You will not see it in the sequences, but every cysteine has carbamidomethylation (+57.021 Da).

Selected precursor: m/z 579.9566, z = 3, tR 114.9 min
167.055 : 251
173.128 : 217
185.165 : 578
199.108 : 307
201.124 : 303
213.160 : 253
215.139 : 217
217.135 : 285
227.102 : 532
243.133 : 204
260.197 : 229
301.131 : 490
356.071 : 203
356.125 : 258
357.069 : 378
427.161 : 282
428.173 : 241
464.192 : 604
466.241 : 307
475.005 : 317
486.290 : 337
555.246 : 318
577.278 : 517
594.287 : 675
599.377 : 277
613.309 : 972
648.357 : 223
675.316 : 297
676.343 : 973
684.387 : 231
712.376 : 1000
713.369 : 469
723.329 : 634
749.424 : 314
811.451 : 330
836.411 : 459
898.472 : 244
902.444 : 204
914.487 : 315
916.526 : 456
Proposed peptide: YHYLVPELEGENFK
How sure: very high
Elemental formula: C82H116N18O24
Monoisotopic mass: 1736.8410 Da
Bonds covered: 7 of 13
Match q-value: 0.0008
Protein match: 5-methyltetrahydropteroyltriglutamate--homocysteine methyltransferase (metE, O67606)
Protein positions: 111-124
Taxon: Aquifex aeolicus
Observed mass: 1736.848 Da
Stretches of unproven order: Y1-H2, P6-E7, G10-K14
Interpreted peaks:
167.055 : 251 <?>
173.128 : 217 <?>
185.165 : 578 <?>
199.108 : 307 <?>
201.124 : 303 <?>
213.160 : 253 <?>
215.139 : 217 <?>
217.135 : 285 <?>
227.102 : 532 <?>
243.133 : 204 <?>
260.197 : 229 <?>
301.131 : 490 <b2>
356.071 : 203 <?>
356.125 : 258 <?>
357.069 : 378 <?>
427.161 : 282 <?>
428.173 : 241 <?>
464.192 : 604 <b3>
466.241 : 307 <?>
475.005 : 317 <?>
486.290 : 337 <?>
555.246 : 318 <?>
577.278 : 517 <b4>
594.287 : 675 <y5>
599.377 : 277 <?>
613.309 : 972 <?>
648.357 : 223 <?>
675.316 : 297 <?>
676.343 : 973 <b5>
684.387 : 231 <?>
712.376 : 1000 <?>
713.369 : 469 <?>
723.329 : 634 <y6>
749.424 : 314 <?>
811.451 : 330 <?>
836.411 : 459 <y7>
898.472 : 244 <?>
902.444 : 204 <b7>
914.487 : 315 <?>
916.526 : 456 <?>

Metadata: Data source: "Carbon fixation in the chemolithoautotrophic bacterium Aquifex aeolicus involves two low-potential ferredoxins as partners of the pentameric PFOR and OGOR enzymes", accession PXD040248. Source species: Aquifex aeolicus. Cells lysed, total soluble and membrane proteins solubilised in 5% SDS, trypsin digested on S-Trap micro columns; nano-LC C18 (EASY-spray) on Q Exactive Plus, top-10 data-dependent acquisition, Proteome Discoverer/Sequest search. Sample conditions: strain: VF5; material: cells; medium: SME mineral medium with thiosulfate under H2/CO2; time: late exponential phase; extract: total protein extract (5% SDS), S-Trap digestion. Enzymatic digestion was performed using trypsin. Fragmentation used: HCD.